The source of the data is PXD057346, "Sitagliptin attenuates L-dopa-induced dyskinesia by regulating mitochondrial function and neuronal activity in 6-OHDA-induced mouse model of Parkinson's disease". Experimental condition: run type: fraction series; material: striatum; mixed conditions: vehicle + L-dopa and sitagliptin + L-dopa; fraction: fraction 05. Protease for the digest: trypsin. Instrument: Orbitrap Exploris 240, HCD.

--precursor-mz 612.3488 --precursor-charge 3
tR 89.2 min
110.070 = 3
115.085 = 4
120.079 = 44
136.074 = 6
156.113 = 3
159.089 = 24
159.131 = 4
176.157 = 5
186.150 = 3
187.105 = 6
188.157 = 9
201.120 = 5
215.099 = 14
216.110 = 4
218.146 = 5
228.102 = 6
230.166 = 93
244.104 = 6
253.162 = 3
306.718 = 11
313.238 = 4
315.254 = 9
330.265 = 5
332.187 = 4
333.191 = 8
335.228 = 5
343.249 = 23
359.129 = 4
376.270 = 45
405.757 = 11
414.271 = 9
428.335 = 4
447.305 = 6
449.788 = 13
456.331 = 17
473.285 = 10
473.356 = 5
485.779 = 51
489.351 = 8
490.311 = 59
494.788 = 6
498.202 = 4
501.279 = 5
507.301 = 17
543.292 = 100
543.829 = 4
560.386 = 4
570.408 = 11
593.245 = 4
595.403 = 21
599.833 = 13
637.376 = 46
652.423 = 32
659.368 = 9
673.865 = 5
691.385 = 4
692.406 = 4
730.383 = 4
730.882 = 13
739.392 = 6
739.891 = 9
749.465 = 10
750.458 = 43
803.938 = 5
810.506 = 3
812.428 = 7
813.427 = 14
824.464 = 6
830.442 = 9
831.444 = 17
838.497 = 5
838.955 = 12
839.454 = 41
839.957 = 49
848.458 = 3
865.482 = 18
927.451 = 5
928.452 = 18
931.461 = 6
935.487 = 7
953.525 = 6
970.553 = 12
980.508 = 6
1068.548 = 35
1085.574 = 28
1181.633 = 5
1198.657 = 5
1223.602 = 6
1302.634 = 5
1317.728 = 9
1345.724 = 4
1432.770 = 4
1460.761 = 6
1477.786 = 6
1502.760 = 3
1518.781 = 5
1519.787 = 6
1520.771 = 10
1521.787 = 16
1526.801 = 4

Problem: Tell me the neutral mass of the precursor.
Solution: M = (m/z − 1.00728) × 3 = 1834.025 Da.

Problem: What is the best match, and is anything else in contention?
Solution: [+229.1629]-LIRGWDDLFNK[+229.1629]
ID confidence: 0.99
Alternatives: none close

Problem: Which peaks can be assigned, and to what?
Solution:
376.27 y1
490.31 y2
637.38 y3
750.46 y4
865.48 y5
980.51 y6
1223.60 y8
343.25 b1
456.33 b2
306.72 b3++
335.23 b4++
970.55 b6
485.78 b6++
1085.57 b7
543.29 b7++
1198.66 b8
599.83 b8++
1345.72 b9
730.38 b10++
473.29 y2-NH3
848.46 y5-NH3
595.40 b3-NH3
652.42 b4-NH3
838.50 b5-NH3
953.53 b6-NH3
1068.55 b7-NH3
1181.63 b8-NH3
315.25 a1
428.34 a2
1317.73 a9
216.11 internal GW-CO
244.10 internal GW
359.13 internal GWD
120.08 imm F
159.09 imm W
230.17 tag ion